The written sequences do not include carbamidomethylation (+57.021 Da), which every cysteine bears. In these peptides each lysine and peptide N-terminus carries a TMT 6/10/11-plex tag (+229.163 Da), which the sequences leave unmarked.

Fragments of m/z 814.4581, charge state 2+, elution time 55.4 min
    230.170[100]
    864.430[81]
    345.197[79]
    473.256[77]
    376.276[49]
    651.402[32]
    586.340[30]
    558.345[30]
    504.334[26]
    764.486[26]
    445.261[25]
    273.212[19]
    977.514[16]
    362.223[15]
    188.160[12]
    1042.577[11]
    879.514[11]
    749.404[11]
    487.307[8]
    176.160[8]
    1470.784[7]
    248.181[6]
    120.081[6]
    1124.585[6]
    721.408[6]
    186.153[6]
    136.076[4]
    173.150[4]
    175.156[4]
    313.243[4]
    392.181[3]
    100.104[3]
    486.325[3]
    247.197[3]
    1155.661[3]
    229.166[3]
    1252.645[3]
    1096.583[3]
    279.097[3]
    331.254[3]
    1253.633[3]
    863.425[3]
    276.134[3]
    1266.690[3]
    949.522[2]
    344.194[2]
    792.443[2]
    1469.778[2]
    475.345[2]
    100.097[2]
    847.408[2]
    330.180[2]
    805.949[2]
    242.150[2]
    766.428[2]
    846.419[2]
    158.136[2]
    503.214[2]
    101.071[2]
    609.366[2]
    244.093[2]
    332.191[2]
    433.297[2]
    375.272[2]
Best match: DQIYDIFQK
How sure: confident, 99%
Calculated mass: 1626.9023 Da
Intensity explained: 84%
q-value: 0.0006
Protein match: Eukaryotic initiation factor 4A-I (Eif4a1, P60843)
Residues: 194-202
Organism: Mus musculus
Residues whose order the peaks leave open: none
Fragment matches:
Imm-Q: 101.071
Imm-F: 120.081
Imm-Y: 136.076
whole tag: 230.170
int. QI: 242.150
int. FQ: 276.134
int. YD: 279.097
b1: 345.197
y1: 376.276
int. IYD: 392.181
a2: 445.261
b2: 473.256
y2-H2O: 486.325
y2-NH3: 487.307
y2: 504.334
a3: 558.345
b3: 586.340
y3: 651.402
a4: 721.408
b4: 749.404
y4: 764.486
precursor-NH3(2+): 805.949
b5-H2O: 846.419
b5-NH3: 847.408
b5: 864.430
y5: 879.514
a6: 949.522
b6: 977.514
y6: 1042.577
a7: 1096.583
b7: 1124.585
y7: 1155.661
b8: 1252.645
y8-NH3: 1266.690

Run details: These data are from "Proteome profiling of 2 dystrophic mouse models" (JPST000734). The specimen is from Mus musculus. The sample: strain: C57BL/6 background; material: tibialis anterior muscle; health: mixed: healthy and Duchenne muscular dystrophy models; time: 16 weeks of age; multiplexed genotypes: wild type, mdx, mdx52 (3 mice each); fraction: IEF fraction 23. The digest was prepared with trypsin. Instrument: Q Exactive (fragmentation by HCD).